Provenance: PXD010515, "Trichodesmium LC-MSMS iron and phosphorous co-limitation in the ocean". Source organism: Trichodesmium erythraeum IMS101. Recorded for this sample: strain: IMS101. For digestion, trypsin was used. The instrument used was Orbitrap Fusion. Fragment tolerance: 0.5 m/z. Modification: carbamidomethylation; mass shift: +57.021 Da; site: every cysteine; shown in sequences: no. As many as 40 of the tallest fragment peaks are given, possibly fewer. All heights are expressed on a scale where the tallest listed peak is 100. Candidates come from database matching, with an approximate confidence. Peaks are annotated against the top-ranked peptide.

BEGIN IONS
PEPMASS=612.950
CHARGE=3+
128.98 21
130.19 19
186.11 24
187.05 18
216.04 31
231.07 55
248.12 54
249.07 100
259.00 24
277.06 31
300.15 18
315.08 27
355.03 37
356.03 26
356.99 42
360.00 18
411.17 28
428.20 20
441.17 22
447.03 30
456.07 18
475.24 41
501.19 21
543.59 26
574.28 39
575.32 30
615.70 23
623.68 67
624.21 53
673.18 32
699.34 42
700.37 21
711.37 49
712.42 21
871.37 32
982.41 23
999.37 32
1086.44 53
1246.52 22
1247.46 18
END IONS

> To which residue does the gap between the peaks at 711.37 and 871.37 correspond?
The spacing of 160.00 matches cysteine (C) with carbamidomethylation, whose residue mass is 160.03.

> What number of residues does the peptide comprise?
Length: 16 residues.

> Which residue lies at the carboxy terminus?
Lysine, written K.

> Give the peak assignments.
248.12 y2 +TK
475.24 y5 +GGI
574.28 y6 +V
711.37 y7 +H
871.37 y8 +C
999.37 y9 +Q
1086.44 y10 +S
543.59 y10(2+)
1246.52 y11 +C
623.68 y11(2+)
673.18 y12(2+) +V
277.06 b2 +EF
128.98 y1-18
231.07 y2-17
982.41 y9-17
259.00 b2-18
360.00 b3-18
249.07 a2
712.42 y7 iso1
1247.46 y11 iso1

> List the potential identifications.
EFTNVCSQCHVGGITK (confidence 99%)

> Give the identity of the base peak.
The m/z 249.07 peak is a2, meaning the first 2 residues (EF), charge 1+, minus CO.

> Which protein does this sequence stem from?
Photosystem II extrinsic protein V (psbV, Q111E9), residues 56 to 71.

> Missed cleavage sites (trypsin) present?
The peptide contains none.

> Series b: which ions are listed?
b2.